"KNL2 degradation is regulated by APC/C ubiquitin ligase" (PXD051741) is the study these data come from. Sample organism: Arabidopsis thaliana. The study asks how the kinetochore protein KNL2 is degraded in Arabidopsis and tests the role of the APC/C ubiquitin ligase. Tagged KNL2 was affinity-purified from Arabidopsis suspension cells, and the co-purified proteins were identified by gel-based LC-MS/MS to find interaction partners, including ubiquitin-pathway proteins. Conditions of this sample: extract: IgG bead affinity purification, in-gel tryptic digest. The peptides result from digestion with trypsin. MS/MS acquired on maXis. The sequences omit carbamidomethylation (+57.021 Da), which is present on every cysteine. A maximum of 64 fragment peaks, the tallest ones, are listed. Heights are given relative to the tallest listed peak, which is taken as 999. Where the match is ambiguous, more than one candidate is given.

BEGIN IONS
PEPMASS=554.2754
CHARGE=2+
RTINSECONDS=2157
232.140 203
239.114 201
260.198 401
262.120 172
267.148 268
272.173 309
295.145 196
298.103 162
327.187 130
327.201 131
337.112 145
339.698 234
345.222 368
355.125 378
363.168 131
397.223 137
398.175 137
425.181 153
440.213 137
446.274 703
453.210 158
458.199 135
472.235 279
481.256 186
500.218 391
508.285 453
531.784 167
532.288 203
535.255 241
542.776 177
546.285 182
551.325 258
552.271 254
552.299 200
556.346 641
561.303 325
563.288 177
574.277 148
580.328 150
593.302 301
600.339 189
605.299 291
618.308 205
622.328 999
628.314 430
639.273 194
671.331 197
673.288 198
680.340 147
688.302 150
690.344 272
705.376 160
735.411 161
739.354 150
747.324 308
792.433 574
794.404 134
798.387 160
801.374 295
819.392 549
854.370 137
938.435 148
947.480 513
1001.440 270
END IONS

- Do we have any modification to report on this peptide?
  No modification to report.

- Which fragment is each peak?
  y2	232.14
b3-H2O	298.10
y3	345.22
b4-H2O	355.13
y4	508.29
y5-NH3	605.30
y5	622.33
y6	735.41
y7	792.43

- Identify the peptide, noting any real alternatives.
  EGEGLNYLGR (99%)

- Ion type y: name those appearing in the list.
  y2, y3, y4, y5, y6 and y7.

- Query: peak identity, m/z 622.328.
  The ion y5 gives the peak at m/z 622.328; it corresponds to the last 5 residues (NYLGR), charge 1+.

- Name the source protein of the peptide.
  Riboflavin biosynthesis protein PYRR, chloroplastic (PYRR, Q9STY4), residues 567 to 576 (not unique: other genes encoding it, 4).